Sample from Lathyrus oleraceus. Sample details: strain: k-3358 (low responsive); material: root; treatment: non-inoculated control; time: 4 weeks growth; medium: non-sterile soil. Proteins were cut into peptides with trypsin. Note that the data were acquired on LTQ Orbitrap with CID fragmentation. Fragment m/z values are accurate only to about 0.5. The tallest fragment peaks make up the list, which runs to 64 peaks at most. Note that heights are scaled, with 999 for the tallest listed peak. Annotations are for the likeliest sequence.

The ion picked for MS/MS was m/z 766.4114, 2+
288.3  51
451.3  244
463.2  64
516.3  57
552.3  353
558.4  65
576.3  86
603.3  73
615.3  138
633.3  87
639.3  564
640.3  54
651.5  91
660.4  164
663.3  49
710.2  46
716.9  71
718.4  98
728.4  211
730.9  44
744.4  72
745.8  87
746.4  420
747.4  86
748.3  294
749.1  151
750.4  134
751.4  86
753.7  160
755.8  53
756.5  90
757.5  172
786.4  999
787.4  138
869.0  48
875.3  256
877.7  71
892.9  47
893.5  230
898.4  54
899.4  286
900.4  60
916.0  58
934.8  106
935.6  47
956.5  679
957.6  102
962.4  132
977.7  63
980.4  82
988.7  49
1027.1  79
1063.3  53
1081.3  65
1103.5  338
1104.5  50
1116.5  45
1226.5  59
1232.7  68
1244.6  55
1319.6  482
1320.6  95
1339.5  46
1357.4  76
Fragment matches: 288.3 [y2]; 451.3 [y3]; 552.3 [y4]; 639.3 [y5]; 786.4 [y6]; 899.4 [y7]; 956.5 [y8]; 1103.5 [y9]; 1232.7 [y10]; 1319.6 [y11]; 660.4 [y11(2+)]; 716.9 [y12(2+)]; 576.3 [b5]; 633.3 [b6]; 746.4 [b7]; 893.5 [b8]; 980.4 [b9]; 1244.6 [b11]; 651.5 [y11-H2O(2+)]; 558.4 [b5-H2O]; 615.3 [b6-H2O]; 728.4 [b7-H2O]; 962.4 [b9-H2O]; 1226.5 [b11-H2O]; 718.4 [a7]; 757.5 [precursor-H2O(2+)]; 640.3 [y5+i]; 747.4 [b7+i]; 787.4 [y6+i]; 900.4 [y7+i]; 957.6 [y8+i]; 1104.5 [y9+i]; 1320.6 [y11+i]
Putative IDs:
* VISEFGIFSTYLR, near certain, 99%
Modifications: none
Molecular formula: C73H110N16O20
Calculated monoisotopic mass: 1530.8082 Da
Precursor mass error: +0.0 ppm
Explained intensity: 72%
Bonds covered: 11 of 12
Order not fixed by the main ion series: L12-R13